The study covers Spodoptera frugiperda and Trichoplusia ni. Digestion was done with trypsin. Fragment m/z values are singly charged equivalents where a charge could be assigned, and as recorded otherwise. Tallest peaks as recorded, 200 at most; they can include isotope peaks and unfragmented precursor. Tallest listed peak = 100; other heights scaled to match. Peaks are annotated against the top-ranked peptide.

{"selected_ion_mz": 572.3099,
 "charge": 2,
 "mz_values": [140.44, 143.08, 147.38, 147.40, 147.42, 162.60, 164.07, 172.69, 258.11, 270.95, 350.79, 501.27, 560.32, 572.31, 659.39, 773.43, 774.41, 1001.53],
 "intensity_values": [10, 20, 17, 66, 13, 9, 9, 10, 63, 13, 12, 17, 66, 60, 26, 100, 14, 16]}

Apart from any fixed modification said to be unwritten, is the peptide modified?
No, none.

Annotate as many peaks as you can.
y7: 773.43
y5: 560.32
b3: 258.11
prec^2+: 572.31
y6: 659.39
b2: 143.08
y9^2+: 501.27
y9: 1001.53

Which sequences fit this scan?
1. AADINVAEGKR | near certain, 99%